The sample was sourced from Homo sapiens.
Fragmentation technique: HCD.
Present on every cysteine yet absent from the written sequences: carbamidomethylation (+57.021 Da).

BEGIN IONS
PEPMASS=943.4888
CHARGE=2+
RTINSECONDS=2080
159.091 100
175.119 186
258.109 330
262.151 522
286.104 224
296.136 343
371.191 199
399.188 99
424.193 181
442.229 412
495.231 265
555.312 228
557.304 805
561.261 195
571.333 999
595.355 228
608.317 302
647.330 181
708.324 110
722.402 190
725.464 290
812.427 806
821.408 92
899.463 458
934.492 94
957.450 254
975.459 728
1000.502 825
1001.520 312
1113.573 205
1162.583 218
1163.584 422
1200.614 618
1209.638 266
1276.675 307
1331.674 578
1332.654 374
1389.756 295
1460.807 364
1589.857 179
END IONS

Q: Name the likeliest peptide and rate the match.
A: {"AIQEIMSLTSPSAPPTSR": "very strong"}

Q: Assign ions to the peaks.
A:
y1	175.119
int(QE)	258.109
y2	262.151
int(IQE)	371.191
b4	442.229
b5	555.312
y5	557.304
y8	812.427
y9	899.463
prec-H2O++	934.492
y10	1000.502
y11	1113.573
y12	1200.614
y13	1331.674
Apparently also in the isolation window: TGHQALINQVLFSPDSR (2+, m/z 941.99): b3 296.136, b4 424.193, b5 495.231, y5 561.261, b6 608.317, y10 1162.583